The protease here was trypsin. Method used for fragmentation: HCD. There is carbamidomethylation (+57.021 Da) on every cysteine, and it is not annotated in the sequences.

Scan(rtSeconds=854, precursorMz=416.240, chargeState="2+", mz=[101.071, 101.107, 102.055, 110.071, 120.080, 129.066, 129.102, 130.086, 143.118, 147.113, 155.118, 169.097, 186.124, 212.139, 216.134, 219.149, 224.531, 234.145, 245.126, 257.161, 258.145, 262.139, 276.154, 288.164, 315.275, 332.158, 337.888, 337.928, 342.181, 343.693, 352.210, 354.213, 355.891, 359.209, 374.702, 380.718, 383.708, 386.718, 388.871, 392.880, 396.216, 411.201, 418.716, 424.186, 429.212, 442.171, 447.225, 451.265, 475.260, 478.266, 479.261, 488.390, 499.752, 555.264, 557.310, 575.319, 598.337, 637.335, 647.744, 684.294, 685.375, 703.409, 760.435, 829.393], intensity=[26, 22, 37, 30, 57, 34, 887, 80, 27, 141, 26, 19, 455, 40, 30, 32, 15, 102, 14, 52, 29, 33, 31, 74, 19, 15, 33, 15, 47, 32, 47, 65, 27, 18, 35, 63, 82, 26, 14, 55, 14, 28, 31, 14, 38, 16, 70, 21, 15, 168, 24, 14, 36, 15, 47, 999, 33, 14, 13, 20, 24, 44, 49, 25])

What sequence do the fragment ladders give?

Precursor at m/z 416.240 and 2+, hence neutral mass 830.465 Da.

y series, reading in from the C-terminus, initial value water plus a proton (19.018):
y1 147.113: +128.095 = K
y2 234.145: +87.032 = S
y4 478.266: +244.121 = a gap, perhaps F + P, or L/I + M
y5 575.319: +97.053 = P
y6 703.409: +128.090 = K
y7 760.435: +57.026 = G
MH+ - last y ion: 71.04 = A

b-ion series, N-terminus onward, starting at 1.007 (a proton):
b ion 129.066: +128.059 = a gap, perhaps Q, or A + G
b ion 257.161: +128.095 = K
b ion 354.213: +97.052 = P
b ion 451.265: +97.052 = P
b ion 598.337: +147.072 = F
b ion 685.375: +87.038 = S
MH+ less water exceeds the last b ion by 128.09, corresponding to K

The peptide AGKPPFSK is the match, with a theoretical mass of 830.465 Da.

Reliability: 0.99
Marked peaks:
| m/z | ion |
|---|---|
| 101.071 | a(2) |
| 101.107 | K immonium |
| 120.080 | F immonium |
| 129.066 | b(2) |
| 129.102 | y(1)-H2O |
| 130.086 | y(1)-NH3 |
| 147.113 | y(1) |
| 169.097 | b(4)-NH3^2 |
| 186.124 | int GK |
| 216.134 | y(2)-H2O |
| 234.145 | y(2) |
| 245.126 | int PF |
| 257.161 | b(3) |
| 288.164 | y(5)^2 |
| 332.158 | int PFS |
| 342.181 | int PPF |
| 343.693 | y(6)-NH3^2 |
| 352.210 | y(6)^2 |
| 354.213 | b(4) |
| 380.718 | y(7)^2 |
| 429.212 | int PPFS |
| 451.265 | b(5) |
| 478.266 | y(4) |
| 557.310 | y(5)-H2O |
| 575.319 | y(5) |
| 598.337 | b(6) |
| 685.375 | b(7) |
| 703.409 | y(6) |
| 760.435 | y(7) |